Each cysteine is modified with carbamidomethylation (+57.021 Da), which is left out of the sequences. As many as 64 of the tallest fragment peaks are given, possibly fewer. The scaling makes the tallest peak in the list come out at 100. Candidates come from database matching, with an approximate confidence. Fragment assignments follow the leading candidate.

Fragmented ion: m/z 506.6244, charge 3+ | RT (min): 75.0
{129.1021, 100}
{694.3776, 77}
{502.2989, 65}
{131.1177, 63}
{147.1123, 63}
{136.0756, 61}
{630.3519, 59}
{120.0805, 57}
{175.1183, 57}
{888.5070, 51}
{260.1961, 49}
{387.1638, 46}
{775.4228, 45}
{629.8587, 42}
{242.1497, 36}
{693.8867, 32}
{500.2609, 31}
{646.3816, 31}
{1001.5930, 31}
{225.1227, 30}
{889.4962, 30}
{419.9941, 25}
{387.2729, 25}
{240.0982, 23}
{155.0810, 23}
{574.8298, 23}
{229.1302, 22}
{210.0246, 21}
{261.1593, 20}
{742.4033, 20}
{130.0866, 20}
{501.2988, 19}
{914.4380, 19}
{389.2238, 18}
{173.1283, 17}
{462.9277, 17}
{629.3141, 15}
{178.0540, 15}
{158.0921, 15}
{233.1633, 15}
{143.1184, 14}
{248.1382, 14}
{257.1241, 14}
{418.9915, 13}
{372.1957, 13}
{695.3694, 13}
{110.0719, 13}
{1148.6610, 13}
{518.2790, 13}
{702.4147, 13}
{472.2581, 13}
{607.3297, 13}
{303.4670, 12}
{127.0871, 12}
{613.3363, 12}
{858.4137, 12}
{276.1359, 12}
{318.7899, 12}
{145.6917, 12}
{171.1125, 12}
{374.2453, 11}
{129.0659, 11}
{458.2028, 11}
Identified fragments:
y1 147.1123
y2 260.1961
y4 518.2790
y5 646.3816
y6 775.4228
y7 888.5070
y8 1001.5930
y8^2 501.2988
y9 1148.6610
y9^2 574.8298
b2 242.1497
b5 630.3519
y1-H2O 129.1021
y1-NH3 130.0866
y10-H2O^2 629.8587
y11-H2O^2 693.8867
y11-NH3^2 694.3776
b2-NH3 225.1227
b5-NH3 613.3363
int(QQ-CO) 229.1302
int(FL-CO) 233.1633
int(QF-CO) 248.1382
int(QQ) 257.1241
int(FL) 261.1593
int(QF) 276.1359
int(FLL) 374.2453
int(QFLL) 502.2989
immonium F 120.0805
Top candidate: LQQFLLEKEELK
Certainty: high, 99%
Also possible: none close
Monoisotopic mass: 1516.8501 Da
Error: +0.8 ppm
Intensity explained: 57%
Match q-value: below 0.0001
Organism: Bacillus atrophaeus
Measured neutral mass: 1516.851 Da
Stretches of unproven order: L1-Q2

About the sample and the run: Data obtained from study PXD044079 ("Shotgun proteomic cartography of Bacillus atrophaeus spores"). Biological source: Bacillus atrophaeus ATCC 9372. The sample: strain: ATCC 9372; material: spores; extract: SDS-PAGE single band, trypsin digest. The peptides result from digestion with trypsin. Instrument for these spectra: Q Exactive HF.